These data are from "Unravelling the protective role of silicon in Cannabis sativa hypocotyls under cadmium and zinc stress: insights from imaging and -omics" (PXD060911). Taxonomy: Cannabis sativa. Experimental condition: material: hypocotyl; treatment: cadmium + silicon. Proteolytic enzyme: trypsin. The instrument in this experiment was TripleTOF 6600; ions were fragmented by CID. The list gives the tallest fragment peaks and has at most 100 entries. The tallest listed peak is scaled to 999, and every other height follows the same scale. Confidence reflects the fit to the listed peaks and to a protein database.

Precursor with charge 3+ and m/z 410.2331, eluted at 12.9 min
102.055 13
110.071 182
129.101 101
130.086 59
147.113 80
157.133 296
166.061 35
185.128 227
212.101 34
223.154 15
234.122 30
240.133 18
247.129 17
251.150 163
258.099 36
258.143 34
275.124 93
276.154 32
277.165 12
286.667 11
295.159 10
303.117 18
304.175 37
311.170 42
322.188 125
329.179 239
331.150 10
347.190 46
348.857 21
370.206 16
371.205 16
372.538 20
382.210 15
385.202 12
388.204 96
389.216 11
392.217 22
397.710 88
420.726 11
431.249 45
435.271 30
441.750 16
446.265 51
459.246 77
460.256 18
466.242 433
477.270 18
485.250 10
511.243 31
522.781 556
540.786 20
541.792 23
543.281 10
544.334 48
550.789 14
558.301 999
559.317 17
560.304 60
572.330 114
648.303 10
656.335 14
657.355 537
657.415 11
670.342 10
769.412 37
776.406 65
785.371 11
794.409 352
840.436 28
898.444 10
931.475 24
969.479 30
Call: LAEEAALALAEK
Probability correct: 0.98
Mods: none | Chemical formula: C54H93N13O19 | Calculated monoisotopic mass: 1227.6711 Da | Error: +5.2 ppm | Intensity explained: 45% | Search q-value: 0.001 | Observed mass: 1227.677 Da | Stretches of unproven order: E3-A8
Assignments: 558.30 y11++, 522.78 y10++, 157.13 a2, 329.18 y3-H2O, 185.13 b2, 129.10 y1-H2O, 147.11 y1, 130.09 y1-NH3, 347.19 y3, 769.41 b8, 258.14 y2-H2O, 276.15 y2, 348.86 y10+++, 372.54 y11+++, 102.06 E immonium